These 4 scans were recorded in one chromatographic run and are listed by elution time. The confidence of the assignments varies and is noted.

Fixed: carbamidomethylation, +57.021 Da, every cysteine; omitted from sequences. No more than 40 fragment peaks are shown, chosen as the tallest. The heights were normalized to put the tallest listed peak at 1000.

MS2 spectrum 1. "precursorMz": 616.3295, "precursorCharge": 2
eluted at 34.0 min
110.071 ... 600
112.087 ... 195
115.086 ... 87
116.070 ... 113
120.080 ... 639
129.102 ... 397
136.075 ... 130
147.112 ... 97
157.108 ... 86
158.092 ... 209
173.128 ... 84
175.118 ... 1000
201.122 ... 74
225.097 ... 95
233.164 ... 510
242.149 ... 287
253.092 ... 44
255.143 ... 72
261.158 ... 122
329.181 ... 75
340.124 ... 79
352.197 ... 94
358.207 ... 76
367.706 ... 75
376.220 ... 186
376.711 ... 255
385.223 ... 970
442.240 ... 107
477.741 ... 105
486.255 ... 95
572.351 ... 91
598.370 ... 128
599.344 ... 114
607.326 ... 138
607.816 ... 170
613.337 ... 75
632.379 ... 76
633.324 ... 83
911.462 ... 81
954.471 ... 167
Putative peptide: FISDHSITRR [90%]
Chemical formula: C53H86N18O16
Protein: Scavenger receptor cysteine-rich domain-containing protein DMBT1 (DMBT1, Q9UGM3)
Peak assignments: 110.071 (immonium H) | 112.087 (immonium R-NH3) | 120.080 (immonium F) | 157.108 (y1-H2O+) | 158.092 (y1-NH3+) | 173.128 (internal IS-CO) | 175.118 (y1+) | 201.122 (internal IS) | 225.097 (internal HS) | 233.164 (a2+) | 253.092 (internal DH) | 261.158 (b2+) | 340.124 (internal SDH) | 376.220 (y6-H2O++) | 376.711 (y6-NH3++) | 385.223 (y6++) | 477.741 (y8-NH3++) | 486.255 (y8++) | 607.326 (precursor-H2O++) | 607.816 (precursor-NH3++) | 632.379 (y5+) | 954.471 (y8-NH3+)

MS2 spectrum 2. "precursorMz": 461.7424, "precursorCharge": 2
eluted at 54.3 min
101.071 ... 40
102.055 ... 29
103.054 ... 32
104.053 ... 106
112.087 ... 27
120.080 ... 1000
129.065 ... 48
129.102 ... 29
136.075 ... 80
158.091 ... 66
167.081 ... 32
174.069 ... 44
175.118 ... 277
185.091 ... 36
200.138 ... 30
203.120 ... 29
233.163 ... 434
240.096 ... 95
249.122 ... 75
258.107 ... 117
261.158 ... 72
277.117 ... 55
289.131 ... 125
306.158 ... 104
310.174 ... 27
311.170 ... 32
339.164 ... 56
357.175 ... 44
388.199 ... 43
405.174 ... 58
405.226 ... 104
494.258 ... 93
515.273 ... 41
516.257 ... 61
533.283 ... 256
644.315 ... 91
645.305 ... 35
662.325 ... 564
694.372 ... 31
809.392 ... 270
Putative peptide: LFEQVMR [99%]
Chemical formula: C41H67N11O11S
Protein: Myeloperoxidase (MPO, P05164)
Peak assignments: 101.071 (immonium Q) | 102.055 (immonium E) | 104.053 (immonium M) | 112.087 (immonium R-NH3) | 120.080 (immonium F) | 158.091 (y1-NH3+) | 175.118 (y1+) | 233.163 (a2+) | 240.096 (internal EQ-H2O) | 249.122 (internal FE-CO) | 258.107 (internal EQ) | 261.158 (b2+) | 277.117 (internal FE) | 289.131 (y2-NH3+) | 306.158 (y2+) | 339.164 (internal EQV-H2O) | 357.175 (internal EQV) | 388.199 (y3-NH3+) | 405.174 (internal FEQ) | 405.226 (y3+) | 515.273 (y4-H2O+) | 516.257 (y4-NH3+) | 533.283 (y4+) | 644.315 (y5-H2O+) | 645.305 (y5-NH3+) | 662.325 (y5+) | 809.392 (y6+)

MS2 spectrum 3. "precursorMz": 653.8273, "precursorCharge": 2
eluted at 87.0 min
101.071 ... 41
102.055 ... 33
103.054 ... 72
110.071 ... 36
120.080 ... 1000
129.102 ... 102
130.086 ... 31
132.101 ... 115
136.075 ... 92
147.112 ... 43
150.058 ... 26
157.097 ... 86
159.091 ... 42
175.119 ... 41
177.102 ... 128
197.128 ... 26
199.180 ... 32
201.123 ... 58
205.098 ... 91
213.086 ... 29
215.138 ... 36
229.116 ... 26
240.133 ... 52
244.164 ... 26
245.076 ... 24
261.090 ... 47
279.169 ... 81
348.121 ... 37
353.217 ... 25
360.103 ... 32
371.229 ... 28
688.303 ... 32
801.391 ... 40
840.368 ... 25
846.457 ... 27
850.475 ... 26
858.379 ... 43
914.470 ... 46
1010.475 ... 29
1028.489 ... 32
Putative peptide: EKLQDEDLGFL [90%]
Chemical formula: C58H91N13O21
Protein: Complement factor B (CFB, P00751)
Peak assignments: 101.071 (immonium Q) | 102.055 (a1+) | 120.080 (immonium F) | 132.101 (y1+) | 177.102 (internal GF-CO) | 201.123 (internal DL-CO) | 205.098 (internal GF) | 229.116 (internal DL) | 240.133 (b2-H2O+) | 245.076 (internal DE) | 279.169 (y2+) | 353.217 (b3-H2O+) | 360.103 (internal DED) | 371.229 (b3+) | 840.368 (b7-H2O+) | 858.379 (b7+) | 1010.475 (b9-H2O+) | 1028.489 (b9+)

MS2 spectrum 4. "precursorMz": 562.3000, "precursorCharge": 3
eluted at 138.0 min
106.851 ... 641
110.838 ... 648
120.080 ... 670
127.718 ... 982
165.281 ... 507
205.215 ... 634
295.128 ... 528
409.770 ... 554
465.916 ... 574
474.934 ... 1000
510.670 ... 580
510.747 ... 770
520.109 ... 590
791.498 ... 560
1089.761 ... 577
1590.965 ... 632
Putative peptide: LHDLYHDIFSRLR [30%]; else other [70%]
Peak assignments: 120.080 (immonium F) | 791.498 (y6+)

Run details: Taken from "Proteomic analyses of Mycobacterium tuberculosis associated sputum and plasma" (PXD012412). Species in the dataset: Mycobacterium tuberculosis and Homo sapiens. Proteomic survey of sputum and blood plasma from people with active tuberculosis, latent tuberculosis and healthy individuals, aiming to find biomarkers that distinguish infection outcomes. Cleavage enzyme: trypsin. For these measurements the instrument was Q Exactive and fragmentation was done by HCD.